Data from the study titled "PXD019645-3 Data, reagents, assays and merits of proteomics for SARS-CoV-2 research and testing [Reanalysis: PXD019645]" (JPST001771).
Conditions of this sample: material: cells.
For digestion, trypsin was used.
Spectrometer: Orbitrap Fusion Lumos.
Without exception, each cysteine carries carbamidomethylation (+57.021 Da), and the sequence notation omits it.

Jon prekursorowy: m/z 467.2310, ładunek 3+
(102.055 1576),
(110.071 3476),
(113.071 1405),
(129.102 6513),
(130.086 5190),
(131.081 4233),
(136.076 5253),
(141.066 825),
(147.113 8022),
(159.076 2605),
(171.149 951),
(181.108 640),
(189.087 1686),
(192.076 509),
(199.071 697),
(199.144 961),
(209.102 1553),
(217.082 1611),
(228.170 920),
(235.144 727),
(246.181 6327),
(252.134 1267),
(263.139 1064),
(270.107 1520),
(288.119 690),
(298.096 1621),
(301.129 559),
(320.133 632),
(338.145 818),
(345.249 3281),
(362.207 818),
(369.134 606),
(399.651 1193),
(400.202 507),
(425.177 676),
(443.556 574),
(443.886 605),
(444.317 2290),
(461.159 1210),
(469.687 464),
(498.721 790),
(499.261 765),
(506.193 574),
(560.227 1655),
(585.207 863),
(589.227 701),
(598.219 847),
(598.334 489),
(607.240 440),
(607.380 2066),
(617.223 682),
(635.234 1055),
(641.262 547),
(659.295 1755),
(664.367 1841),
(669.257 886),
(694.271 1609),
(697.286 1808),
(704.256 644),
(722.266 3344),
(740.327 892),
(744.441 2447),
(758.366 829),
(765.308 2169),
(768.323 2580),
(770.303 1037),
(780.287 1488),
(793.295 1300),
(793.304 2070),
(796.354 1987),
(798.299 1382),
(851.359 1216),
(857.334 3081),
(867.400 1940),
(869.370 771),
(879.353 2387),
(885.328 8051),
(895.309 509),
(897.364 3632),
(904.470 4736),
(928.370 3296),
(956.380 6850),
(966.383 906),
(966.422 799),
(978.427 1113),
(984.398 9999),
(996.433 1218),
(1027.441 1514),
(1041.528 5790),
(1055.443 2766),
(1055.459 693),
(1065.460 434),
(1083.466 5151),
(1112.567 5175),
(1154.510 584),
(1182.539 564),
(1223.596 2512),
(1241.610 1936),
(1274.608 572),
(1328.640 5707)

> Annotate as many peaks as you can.
m/z 147.113: y1 +K
m/z 246.181: y2 +V
m/z 345.249: y3 +V
m/z 444.317: y4 +V
m/z 607.380: y5 +Y
m/z 744.441: y6 +H
m/z 904.470: y7 +C
m/z 1041.528: y8 +H
m/z 1112.567: y9 +A
m/z 1241.610: y10 +E
m/z 1328.640: y11 +S
m/z 159.076: b2 +AS
m/z 288.119: b3 +E
m/z 793.304: b7
m/z 1055.443: b9 +YV
m/z 1154.510: b10 +V
m/z 129.102: y1-H2O
m/z 130.086: y1-NH3
m/z 228.170: y2-H2O
m/z 1223.596: y10-H2O
m/z 141.066: b2-H2O
m/z 270.107: b3-H2O
m/z 469.687: b8-H2O²⁺
m/z 131.081: a2
m/z 765.308: a7
m/z 1027.441: a9
m/z 171.149: int VV-CO
m/z 181.108: int AH-CO
m/z 189.087: int SE-CO
m/z 199.071: int SE-H2O
m/z 199.144: int VV
m/z 209.102: int AH
m/z 217.082: int SE
m/z 235.144: int YV-CO
m/z 263.139: int YV
m/z 298.096: int HC
m/z 301.129: int HY
m/z 320.133: int EAH-H2O
m/z 338.145: int EAH
m/z 362.207: int YVV
m/z 369.134: int AHC
m/z 425.177: int SEAH
m/z 461.159: int CHY
m/z 506.193: int AHCH
m/z 560.227: int CHYV
m/z 598.219: int HCHY
m/z 102.055: immonium E
m/z 110.071: immonium H
m/z 136.076: immonium Y

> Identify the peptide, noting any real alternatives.
ASEAHCHYVVVK (confidence 0.99)

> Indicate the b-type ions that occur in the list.
b2, b3, b7, b9 and b10.